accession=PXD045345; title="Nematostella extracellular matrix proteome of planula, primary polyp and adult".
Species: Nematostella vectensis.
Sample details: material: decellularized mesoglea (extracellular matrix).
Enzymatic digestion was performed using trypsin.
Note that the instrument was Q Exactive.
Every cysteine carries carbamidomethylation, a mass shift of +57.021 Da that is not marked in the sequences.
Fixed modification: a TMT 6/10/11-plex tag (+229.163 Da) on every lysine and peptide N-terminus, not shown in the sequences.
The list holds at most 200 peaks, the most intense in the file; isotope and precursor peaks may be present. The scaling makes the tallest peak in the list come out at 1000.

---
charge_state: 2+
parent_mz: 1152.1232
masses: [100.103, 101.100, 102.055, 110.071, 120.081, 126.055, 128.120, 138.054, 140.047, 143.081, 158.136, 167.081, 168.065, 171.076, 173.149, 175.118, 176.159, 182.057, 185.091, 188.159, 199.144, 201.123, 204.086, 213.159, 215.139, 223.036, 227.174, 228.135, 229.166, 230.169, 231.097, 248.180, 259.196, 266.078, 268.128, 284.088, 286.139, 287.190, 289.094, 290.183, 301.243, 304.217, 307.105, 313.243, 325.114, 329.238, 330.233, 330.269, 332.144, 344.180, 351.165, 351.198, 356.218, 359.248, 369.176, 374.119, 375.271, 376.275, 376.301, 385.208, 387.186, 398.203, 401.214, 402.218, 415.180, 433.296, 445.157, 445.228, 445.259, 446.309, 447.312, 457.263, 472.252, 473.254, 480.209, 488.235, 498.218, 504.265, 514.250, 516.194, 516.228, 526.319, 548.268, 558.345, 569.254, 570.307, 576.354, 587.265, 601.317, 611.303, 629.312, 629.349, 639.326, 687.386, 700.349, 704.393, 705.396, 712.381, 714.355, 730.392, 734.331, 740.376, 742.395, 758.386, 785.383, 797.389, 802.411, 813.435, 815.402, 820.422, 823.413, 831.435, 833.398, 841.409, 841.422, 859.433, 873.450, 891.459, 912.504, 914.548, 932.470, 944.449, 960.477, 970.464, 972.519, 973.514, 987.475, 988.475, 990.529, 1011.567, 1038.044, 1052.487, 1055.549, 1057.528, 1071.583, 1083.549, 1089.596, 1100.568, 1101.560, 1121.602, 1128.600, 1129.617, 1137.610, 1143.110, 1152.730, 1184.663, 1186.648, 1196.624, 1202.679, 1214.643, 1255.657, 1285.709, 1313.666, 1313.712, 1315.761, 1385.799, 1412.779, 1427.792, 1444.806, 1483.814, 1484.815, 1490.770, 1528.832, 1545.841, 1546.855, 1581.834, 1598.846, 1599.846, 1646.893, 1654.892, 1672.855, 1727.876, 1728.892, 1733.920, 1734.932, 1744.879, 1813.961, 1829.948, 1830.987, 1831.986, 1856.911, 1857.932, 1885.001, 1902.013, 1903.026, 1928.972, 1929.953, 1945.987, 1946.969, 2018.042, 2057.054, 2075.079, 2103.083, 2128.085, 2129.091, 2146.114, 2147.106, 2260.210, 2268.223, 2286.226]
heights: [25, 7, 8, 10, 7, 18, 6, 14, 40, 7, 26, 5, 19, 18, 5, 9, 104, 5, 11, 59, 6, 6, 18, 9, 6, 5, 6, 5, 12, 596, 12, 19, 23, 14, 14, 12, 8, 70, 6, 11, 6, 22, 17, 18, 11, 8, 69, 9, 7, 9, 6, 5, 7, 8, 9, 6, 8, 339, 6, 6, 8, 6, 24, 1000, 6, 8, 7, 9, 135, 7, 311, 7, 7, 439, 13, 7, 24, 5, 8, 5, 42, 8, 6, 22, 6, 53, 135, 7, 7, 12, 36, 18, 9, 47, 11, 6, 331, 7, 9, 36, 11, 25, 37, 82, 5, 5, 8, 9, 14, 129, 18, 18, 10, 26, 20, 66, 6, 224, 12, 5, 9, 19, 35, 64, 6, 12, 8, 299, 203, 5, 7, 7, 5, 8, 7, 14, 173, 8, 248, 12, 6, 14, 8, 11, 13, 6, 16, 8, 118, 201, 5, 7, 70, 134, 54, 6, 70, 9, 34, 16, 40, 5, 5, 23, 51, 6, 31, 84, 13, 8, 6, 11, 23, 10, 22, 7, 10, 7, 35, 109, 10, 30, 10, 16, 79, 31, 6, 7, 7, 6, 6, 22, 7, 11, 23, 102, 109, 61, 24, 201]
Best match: GDAPSTTEIIVVADEEAK 99%
PTMs: only the fixed ones
Molecular formula: C94[13C]8H169N21[15N]2O36
Calculated monoisotopic mass: 2302.2310 Da
Precursor mass error: +0.4 ppm
Share of listed intensity explained: 72%
Backbone bonds with an ion: 17 of 17
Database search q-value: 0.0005
Protein: FERM adjacent domain-containing protein (NEMVEDRAFT_v1g171267, A7SJJ2)
Position in protein: 40-57
Protein's organism: Nematostella vectensis
Measured neutral mass: 2302.232 Da
Labelled peaks: imm E 102.06, PS-H2O internal 167.08, PS internal 185.09, VV internal 199.14, IV internal 213.16, II internal 227.17, tag ion 230.17, TE internal 231.10, a1 259.20, PST-H2O internal 268.13, PST internal 286.14, b1 287.19, TTE internal 332.14, TEI internal 344.18, EII internal 356.22, y1-NH3 359.25, DEE internal 374.12, y1 376.28, VVAD internal 385.21, PSTT internal 387.19, b2 402.22, VADE internal 415.18, ADEE internal 445.16, TTEI internal 445.23, a3 445.26, y2 447.31, TEII internal 457.26, b3 473.25, PSTTE internal 516.23, y3-H2O 558.35, b4 570.31, y3 576.35, PSTTEI internal 629.31, b5-H2O 639.33, y4-H2O 687.39, y4 705.40, a6 730.39, b6-H2O 740.38, b6 758.39, y5-H2O 802.41, y5 820.42, a7 831.44, b7-H2O 841.42, b7 859.43, y6-H2O 873.45, y6 891.46, a8 960.48, b8-H2O 970.46, y7-H2O 972.52, b8 988.48, y7 990.53, y8-H2O 1071.58, b9-H2O 1083.55, y8 1089.60, b9 1101.56, precursor-H2O++ 1143.11, y9-H2O 1184.66, a10 1186.65, b10-H2O 1196.62, y9 1202.68, b10 1214.64, a11 1285.71, b11 1313.71, y10 1315.76, b12 1412.78, y11-NH3 1427.79, y11 1444.81, b13 1483.81, y12-NH3 1528.83, y12 1545.84, b14 1598.85, y13 1646.89, b15 1727.88, y14 1733.92, y15-NH3 1813.96, y15 1830.99, y16-NH3 1885.00, y16 1902.01